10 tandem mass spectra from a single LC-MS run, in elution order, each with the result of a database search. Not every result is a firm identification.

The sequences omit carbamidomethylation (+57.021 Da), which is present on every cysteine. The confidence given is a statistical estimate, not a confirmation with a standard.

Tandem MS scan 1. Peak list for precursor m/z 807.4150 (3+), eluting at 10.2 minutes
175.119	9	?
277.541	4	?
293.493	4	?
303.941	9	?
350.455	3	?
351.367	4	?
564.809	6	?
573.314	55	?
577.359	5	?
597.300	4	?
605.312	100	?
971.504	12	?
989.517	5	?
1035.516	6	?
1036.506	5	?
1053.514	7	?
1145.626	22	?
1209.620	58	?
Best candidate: unidentified

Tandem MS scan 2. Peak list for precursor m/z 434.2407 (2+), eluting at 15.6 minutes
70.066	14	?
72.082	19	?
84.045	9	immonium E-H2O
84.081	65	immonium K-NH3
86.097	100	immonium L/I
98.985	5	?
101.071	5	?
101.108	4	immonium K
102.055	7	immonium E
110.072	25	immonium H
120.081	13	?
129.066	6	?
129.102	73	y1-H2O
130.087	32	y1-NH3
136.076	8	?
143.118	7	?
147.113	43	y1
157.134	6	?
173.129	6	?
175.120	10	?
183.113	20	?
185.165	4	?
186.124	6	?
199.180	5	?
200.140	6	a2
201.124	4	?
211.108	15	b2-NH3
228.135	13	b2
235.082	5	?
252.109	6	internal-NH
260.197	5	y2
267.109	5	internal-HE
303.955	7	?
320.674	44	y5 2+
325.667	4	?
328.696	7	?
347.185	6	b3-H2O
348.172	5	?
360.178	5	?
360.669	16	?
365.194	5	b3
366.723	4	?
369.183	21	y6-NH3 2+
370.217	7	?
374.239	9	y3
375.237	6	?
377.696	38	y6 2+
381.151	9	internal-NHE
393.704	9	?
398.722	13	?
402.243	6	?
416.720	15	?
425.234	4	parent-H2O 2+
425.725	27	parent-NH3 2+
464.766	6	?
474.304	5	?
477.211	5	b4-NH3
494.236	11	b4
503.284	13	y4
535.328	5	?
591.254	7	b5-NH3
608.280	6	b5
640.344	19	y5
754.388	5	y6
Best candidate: LNHENLK
Probability: 99%
Peptide ends: one end was not made by the enzyme

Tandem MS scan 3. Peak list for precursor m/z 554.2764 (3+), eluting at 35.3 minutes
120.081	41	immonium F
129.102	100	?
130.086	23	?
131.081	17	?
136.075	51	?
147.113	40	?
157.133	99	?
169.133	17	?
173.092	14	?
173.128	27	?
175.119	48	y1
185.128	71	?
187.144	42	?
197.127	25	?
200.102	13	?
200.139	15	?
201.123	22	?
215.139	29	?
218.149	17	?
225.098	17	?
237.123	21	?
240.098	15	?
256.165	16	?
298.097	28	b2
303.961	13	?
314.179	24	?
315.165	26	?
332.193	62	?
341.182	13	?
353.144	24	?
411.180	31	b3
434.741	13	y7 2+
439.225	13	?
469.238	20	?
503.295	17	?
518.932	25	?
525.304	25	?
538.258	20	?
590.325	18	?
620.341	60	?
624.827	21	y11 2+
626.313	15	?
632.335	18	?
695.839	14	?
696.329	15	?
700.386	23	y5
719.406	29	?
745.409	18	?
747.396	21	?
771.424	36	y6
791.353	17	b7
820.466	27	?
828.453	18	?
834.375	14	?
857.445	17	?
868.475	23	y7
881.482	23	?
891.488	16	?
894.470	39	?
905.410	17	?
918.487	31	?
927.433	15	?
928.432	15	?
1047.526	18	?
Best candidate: CHIPPDAPAFIQHR isolated at M+2
Probability: 60%

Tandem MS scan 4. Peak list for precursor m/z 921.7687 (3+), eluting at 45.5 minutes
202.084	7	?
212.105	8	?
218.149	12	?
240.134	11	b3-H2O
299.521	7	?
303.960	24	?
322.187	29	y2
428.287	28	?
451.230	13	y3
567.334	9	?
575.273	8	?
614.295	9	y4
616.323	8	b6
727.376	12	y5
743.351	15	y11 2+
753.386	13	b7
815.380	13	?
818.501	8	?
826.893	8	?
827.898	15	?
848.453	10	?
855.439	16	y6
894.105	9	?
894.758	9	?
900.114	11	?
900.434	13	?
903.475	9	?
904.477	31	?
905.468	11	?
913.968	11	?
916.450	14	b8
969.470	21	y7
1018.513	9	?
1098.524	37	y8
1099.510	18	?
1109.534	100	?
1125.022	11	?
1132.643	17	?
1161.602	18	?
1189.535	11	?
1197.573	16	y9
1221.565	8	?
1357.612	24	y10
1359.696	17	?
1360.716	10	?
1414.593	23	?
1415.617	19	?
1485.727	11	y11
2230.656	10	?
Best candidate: GSIKETHYM(+15.99)VDKCVENQIYEFR isolated at M+1
Probability: 99%

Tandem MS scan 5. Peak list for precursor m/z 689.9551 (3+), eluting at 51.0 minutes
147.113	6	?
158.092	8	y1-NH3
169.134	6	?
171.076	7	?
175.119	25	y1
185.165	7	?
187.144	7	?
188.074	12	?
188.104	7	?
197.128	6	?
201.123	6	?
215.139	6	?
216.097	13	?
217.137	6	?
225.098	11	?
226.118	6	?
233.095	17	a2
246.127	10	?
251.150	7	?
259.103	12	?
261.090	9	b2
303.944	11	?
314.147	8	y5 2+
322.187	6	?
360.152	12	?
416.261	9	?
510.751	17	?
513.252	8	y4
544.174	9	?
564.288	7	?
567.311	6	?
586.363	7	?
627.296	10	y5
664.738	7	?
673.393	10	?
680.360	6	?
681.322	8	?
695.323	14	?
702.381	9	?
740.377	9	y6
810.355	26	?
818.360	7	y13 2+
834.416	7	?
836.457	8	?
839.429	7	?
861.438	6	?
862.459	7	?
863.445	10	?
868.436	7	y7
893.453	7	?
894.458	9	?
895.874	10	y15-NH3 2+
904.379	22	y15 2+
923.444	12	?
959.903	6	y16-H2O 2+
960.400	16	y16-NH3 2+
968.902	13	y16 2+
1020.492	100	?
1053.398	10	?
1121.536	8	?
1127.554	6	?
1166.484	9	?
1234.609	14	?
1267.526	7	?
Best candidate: MEGDLNEMEIQLNHSNR plus a calcium ion in place of two protons (+37.947 Da), site not determined
Probability: 90%

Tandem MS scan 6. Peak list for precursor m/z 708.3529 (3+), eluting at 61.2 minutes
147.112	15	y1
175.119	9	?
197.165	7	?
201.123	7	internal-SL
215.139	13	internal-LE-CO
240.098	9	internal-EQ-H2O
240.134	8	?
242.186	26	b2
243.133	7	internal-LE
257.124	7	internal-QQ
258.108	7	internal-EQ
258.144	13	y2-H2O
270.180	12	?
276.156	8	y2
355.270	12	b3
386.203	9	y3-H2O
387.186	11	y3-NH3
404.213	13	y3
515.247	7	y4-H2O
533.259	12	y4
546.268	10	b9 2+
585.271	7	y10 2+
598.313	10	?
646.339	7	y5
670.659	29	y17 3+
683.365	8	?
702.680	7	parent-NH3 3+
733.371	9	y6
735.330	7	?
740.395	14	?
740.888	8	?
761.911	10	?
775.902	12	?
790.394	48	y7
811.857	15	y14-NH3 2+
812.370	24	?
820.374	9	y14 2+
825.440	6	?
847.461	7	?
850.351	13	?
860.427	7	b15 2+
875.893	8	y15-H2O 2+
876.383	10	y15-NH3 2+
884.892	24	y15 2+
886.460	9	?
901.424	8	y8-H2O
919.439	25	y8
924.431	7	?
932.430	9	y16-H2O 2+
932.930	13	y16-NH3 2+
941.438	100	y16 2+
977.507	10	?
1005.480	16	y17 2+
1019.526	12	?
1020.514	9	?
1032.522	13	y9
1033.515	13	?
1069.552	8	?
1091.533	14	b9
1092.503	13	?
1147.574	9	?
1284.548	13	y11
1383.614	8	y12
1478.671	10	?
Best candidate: IKLEQQVDDLEGSLEQEK + a sodium ion in place of a proton (+21.982 Da) (site open)
Probability: 90%

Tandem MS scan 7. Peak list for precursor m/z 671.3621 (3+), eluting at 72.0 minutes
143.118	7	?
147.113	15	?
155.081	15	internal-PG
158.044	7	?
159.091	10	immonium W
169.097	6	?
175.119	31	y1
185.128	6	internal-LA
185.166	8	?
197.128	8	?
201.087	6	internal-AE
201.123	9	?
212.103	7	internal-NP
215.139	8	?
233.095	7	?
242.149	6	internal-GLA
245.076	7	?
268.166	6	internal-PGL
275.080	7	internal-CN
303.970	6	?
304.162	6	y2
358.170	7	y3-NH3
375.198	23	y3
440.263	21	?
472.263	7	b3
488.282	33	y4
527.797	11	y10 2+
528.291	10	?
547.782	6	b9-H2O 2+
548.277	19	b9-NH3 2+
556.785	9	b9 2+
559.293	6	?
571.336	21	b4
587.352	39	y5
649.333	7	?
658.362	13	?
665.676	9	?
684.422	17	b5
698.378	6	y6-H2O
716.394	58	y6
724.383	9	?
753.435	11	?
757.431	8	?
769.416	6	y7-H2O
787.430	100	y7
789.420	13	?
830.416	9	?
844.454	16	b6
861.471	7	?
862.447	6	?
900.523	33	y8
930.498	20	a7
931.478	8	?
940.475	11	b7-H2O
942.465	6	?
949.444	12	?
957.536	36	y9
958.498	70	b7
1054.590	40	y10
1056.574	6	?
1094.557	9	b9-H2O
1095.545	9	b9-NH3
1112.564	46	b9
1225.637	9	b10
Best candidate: RW(+15.99)LVLCNPGLAEVIAER
Probability: 70%

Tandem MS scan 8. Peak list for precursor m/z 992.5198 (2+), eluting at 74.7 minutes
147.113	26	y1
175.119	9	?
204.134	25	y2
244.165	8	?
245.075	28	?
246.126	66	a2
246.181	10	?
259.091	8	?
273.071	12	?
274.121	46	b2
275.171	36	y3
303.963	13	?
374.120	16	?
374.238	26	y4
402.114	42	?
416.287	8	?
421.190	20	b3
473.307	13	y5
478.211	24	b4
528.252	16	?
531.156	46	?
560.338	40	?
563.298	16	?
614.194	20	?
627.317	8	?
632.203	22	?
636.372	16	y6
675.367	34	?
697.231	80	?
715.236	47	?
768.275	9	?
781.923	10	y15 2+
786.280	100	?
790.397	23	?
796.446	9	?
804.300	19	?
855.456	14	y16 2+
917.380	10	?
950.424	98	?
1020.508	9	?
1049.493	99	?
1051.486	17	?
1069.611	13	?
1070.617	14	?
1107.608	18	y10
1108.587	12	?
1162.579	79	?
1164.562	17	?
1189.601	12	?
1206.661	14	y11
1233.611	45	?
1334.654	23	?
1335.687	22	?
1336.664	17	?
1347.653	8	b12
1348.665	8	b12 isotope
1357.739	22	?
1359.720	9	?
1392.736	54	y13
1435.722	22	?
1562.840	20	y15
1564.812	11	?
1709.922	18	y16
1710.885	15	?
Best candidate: CLFGLGEVDDKIYVVAGK isolated at M+1
Probability: 99%

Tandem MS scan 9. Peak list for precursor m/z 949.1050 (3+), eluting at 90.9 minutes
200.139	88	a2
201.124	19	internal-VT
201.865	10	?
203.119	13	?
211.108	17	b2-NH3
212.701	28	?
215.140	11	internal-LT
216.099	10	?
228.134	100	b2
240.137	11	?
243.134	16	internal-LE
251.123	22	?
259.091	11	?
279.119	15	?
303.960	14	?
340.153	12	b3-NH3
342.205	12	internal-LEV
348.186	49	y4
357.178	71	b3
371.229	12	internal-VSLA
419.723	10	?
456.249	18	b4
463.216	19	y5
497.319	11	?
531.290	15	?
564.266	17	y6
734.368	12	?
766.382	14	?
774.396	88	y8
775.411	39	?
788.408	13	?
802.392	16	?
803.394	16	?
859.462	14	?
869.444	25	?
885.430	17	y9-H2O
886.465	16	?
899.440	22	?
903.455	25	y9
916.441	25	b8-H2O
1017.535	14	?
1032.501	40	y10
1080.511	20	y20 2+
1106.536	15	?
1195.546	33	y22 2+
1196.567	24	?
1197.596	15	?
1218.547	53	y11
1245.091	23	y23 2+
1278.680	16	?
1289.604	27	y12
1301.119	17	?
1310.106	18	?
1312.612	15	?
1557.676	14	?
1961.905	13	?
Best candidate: NLEVTETFDGEVSLAWEEPLTDGGSK + a sodium ion in place of a proton (+21.982 Da) (site open)
Probability: 40%

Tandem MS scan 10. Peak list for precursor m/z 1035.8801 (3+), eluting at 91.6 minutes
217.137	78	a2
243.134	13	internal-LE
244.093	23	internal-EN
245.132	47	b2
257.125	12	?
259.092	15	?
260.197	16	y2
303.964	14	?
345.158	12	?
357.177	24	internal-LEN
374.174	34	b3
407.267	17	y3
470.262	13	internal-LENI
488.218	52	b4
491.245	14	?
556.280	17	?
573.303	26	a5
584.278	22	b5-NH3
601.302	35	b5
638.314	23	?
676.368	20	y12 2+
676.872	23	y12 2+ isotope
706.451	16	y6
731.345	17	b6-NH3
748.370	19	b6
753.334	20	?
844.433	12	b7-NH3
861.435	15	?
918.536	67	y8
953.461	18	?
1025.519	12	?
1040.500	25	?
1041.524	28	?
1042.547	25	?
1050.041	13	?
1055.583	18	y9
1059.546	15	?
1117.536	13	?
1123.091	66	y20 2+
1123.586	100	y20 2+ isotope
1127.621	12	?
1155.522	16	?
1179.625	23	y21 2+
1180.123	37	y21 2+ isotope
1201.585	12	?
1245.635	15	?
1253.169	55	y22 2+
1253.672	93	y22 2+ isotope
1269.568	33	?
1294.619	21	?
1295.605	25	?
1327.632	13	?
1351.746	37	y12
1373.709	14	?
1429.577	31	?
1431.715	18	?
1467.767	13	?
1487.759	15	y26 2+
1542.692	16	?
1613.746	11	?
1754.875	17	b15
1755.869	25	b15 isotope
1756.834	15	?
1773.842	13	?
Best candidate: MLENIFLPVFEATINPQAHPDLSVFLK with a sodium ion in place of a proton (+21.982 Da) (unlocalised)
Probability: 90%

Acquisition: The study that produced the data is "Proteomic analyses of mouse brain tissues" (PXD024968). The sample is from Mus musculus. Tissue proteins run briefly into an SDS-PAGE gel, single band excised, trypsin digested; label-free shotgun LC-MS/MS on a Q Exactive HF; Mascot search against mouse SwissProt. Digest: trypsin. Acquisition details: instrument Q Exactive HF, fragmentation HCD.